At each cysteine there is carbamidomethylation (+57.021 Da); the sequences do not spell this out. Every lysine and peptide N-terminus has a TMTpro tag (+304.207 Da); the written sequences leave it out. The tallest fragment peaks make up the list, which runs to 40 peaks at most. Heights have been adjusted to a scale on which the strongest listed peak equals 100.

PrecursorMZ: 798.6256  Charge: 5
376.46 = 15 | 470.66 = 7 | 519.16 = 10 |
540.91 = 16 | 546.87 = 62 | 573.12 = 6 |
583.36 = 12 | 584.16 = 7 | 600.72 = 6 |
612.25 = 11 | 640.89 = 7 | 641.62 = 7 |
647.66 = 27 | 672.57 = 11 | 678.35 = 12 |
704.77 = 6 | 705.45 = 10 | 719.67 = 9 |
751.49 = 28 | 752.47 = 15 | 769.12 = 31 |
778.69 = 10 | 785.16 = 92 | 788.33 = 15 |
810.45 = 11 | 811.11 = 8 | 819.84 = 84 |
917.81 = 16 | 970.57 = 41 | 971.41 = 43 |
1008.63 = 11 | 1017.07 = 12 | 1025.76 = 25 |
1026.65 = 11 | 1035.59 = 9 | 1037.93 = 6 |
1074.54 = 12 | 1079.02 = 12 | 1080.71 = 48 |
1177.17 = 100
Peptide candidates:
#1 AKEVENEQTPVSEPEEEKGSQPGPPVER - 0.90
Calculated mass: 3988.0847 Da
Mass error: +1.7 ppm
From protein: Band 4.1-like protein 2 (Epb41l2, O70318)
Protein positions: 27-54
Taxon: Mus musculus
Precursor neutral mass: 3988.092 Da
Residues whose order the peaks leave open: A1-V4, N6-E7, P10-V11, S12-E13, P14-S20, P22-R28
Ion assignments: 376.46 = y7++ or b1+; 519.16 = b4++; 583.36 = b5++; 647.66 = y15+++; 704.77 = b7++; 751.49 = y7+; 752.47 = y7+ isotope; 769.12 = b8++; 785.16 = y19+++; 819.84 = b9++; 917.81 = b11++; 970.57 = y15++; 1008.63 = a4+ or b19+++; 1025.76 = b13++; 1037.93 = b20+++; 1074.54 = b14++ or b21-H2O+++; 1079.02 = y17++; 1080.71 = b21+++

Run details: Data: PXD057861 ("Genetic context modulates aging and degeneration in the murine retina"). Sample: Mus musculus. Half retinas extracted in methanol:acetonitrile:water, protein pellets resolubilized, reduced, alkylated, trypsin digested, C18 cleaned, TMTpro 16-plex labelled with pooled carrier; nanoLC 180 min on Orbitrap Eclipse with FAIMS, SPS MS3 real-time search, positive mode. The sample: material: retina; mixed conditions: nine mouse strains at 4, 12 and 18 months, both sexes, plus pooled carrier channel. Proteolysis: trypsin. Fragmentation: CID; instrument: Orbitrap Eclipse. Fragment masses are of low resolution, good to about 0.5 m/z.